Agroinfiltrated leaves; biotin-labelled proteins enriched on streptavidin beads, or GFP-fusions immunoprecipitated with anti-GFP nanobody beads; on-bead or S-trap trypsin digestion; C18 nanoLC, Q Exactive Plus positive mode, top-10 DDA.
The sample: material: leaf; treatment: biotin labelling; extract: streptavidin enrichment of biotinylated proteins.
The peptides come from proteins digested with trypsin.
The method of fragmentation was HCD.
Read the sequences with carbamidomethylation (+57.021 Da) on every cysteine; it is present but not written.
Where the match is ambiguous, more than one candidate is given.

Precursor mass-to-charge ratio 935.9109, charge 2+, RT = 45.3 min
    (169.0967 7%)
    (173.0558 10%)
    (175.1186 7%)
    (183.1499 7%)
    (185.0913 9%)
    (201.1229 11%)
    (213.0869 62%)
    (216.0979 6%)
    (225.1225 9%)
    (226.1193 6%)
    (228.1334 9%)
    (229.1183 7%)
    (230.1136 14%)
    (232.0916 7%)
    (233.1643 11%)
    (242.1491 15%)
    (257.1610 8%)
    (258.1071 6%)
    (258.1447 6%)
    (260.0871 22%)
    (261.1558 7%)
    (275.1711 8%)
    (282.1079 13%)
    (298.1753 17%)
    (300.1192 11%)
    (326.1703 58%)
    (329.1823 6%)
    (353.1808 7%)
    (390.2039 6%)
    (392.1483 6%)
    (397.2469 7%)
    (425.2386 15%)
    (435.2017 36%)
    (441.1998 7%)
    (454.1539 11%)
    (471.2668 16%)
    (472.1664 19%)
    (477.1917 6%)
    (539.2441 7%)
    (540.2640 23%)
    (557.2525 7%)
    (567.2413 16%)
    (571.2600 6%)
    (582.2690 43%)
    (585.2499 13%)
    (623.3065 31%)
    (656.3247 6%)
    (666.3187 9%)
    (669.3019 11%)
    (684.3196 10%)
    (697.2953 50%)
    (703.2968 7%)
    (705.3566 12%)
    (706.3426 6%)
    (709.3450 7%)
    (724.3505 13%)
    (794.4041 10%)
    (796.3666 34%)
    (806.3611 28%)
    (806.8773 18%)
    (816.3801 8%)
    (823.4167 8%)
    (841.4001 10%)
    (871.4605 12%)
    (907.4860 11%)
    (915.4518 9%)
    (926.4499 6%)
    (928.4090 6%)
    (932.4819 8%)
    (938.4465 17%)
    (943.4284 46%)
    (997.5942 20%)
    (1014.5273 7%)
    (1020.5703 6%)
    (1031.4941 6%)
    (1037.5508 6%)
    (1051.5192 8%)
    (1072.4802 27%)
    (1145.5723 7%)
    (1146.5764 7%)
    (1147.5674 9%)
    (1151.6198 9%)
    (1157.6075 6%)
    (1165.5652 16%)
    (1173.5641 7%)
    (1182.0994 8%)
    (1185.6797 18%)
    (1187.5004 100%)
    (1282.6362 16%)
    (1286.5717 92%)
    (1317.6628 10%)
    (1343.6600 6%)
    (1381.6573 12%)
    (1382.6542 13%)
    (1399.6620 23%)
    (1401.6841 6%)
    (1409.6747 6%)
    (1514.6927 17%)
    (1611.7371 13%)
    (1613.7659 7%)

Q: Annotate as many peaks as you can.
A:
- 173.0558: b2
- 185.0913: int SP
- 201.1229: int DI-28
- 213.0869: int PD
- 229.1183: int DI
- 232.0916: a3
- 257.1610: y2-18
- 258.1447: y2-17
- 260.0871: b3
- 275.1711: y2
- 282.1079: int SPD-18
- 300.1192: int SPD
- 326.1703: int PDI
- 425.2386: int PDIV
- 435.2017: y3
- 454.1539: b5-18
- 472.1664: b5
- 540.2640: int PDIVD
- 557.2525: a6
- 567.2413: b6-18
- 582.2690: y4
- 585.2499: b6
- 656.3247: a7
- 684.3196: b7
- 697.2953: y5
- 796.3666: y6
- 943.4284: y7
- 1072.4802: y8
- 1187.5004: y9
- 1286.5717: y10
- 1381.6573: y11-18
- 1382.6542: y11-18 isotope
- 1399.6620: y11
- 1514.6927: y12
- 1611.7371: y13

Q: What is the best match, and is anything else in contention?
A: DGSPDIVDEFVDFCQK
Chance of being right: 0.99
Competing matches: none found

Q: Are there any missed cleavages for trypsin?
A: It has none.

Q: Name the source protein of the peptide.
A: Peptidyl-prolyl cis-trans isomerase (LOC104239434, A0A1U7XZF5, Nicotiana sylvestris), residues 97 to 112; it is shared, with other genes numbering 2.

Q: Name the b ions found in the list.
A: b2, b3, b5, b6 and b7.